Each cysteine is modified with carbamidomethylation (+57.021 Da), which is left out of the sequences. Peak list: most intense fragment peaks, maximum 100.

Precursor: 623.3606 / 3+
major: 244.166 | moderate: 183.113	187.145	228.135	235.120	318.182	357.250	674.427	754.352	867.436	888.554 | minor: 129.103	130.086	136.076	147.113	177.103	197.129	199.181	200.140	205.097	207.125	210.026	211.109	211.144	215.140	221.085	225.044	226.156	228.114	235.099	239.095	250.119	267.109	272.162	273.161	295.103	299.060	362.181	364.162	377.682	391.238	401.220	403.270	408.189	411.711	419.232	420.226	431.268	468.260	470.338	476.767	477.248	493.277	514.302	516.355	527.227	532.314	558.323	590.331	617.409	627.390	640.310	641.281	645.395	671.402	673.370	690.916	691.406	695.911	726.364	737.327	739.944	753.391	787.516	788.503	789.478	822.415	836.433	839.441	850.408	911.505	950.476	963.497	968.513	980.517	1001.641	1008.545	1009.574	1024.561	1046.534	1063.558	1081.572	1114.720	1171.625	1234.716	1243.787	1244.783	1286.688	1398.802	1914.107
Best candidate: LNYPHELITLGFILPK (firm)
Chemical formula: C91H142N20O22 | Theoretical neutral mass: 1867.0608 Da | Share of listed intensity explained: 72% | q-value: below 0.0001 | Protein: Uncharacterized protein (FUG_LOCUS477310, A0A2H3FHR2) | Protein positions: 118-133 | Organism: Gibberella zeae | Precursor neutral mass: 1867.060 Da | Residues the ladder does not order: L1-N2, Y3-P4
Ion assignments: 147.113: y1 | 244.166: y2 | 357.250: y3 | 470.338: y4 | 617.409: y5 | 674.427: y6 | 787.516: y7 | 888.554: y8 | 1001.641: y9 | 1114.720: y10 | 1243.787: y11 | 690.916: y12^2 | 228.135: b2 | 754.352: b6 | 377.682: b6^2 | 867.436: b7 | 980.517: b8 | 1081.572: b9 | 129.103: y1-H2O | 130.086: y1-NH3 | 226.156: y2-H2O | 211.109: b2-NH3 | 737.327: b6-NH3 | 850.408: b7-NH3 | 963.497: b8-NH3 | 1063.558: b9-H2O | 200.140: a2 | 839.441: a7 | 177.103: GF-CO internal | 187.145: IT-CO internal | 197.129: IT-H2O internal | 205.097: GF internal | 207.125: PH-CO internal | 211.144: LP internal | 215.140: IT internal | 235.120: PH internal | 267.109: HE internal | 272.162: TLG internal | 318.182: LGF internal | 364.162: PHE internal | 419.232: TLGF internal | 431.268: LGFI internal | 477.248: PHEL internal | 493.277: HELI internal | 527.227: YPHE internal | 590.331: PHELI internal | 136.076: imm(Y) | 1244.783: y11 isotope

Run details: The sample originates from Fusarium graminearum. Recorded for this sample: extract: stress granule-enriched fraction. Digested with trypsin. Instrument: Q Exactive.